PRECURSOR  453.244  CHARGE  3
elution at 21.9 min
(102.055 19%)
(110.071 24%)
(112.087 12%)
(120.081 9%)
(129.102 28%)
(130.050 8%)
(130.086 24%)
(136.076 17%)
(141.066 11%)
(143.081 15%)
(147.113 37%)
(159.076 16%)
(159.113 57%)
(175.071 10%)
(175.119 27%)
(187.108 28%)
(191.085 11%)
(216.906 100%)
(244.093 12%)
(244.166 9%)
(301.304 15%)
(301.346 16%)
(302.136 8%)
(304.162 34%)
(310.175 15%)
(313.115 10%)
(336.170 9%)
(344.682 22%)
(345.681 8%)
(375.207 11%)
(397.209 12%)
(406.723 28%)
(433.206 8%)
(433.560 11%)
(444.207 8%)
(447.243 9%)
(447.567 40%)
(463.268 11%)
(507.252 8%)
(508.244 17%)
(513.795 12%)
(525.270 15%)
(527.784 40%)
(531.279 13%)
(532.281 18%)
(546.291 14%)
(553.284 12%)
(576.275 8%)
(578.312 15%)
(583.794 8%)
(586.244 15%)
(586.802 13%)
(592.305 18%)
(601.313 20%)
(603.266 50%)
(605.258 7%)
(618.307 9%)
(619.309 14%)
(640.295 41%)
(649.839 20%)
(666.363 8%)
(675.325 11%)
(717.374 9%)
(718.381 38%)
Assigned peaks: 175.119 is y1 +R, 304.162 is y2 +E, 433.206 is y3 +E, 546.291 is y4 +I, 675.325 is y5 +E, 601.313 is y9++, 406.723 is b6++, 463.268 is b7++ +I, 527.784 is b8++ +E, 592.305 is b9++ +E, 553.284 is b4-NH3, 666.363 is b5-NH3, 583.794 is b9-NH3++, 447.243 is p-H2O+++, 447.567 is p-NH3+++, 102.055 is E immonium, 112.087 is R-NH3 immonium
Peptide call: RQRELEIEER (prob. 99%)
Molecular formula: C55H96N20O20
Calculated mass: 1356.7110 Da
Explained intensity: 27%
Protein match: Eukaryotic translation initiation factor 3 subunit A (Eif3a, P23116)
Organism: Mus musculus
Observed mass: 1356.710 Da
Probably co-isolated: SMRNNIDQSYK, 3+, precursor 452.55. Ions: 147.113 is y1, 310.175 is y2, 397.209 is y3, 525.270 is y4, 603.266 is b5, 640.295 is y5

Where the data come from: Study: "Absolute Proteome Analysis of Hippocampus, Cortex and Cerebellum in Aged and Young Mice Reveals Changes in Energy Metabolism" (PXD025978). The sample material stems from Mus musculus. Recorded for this sample: strain: C57BL/10J; extract: SDS lysate, MED FASP LysC and trypsin digest. The proteins had been digested by trypsin. The mass spectrometer used was Q Exactive HF, with HCD as the fragmentation method.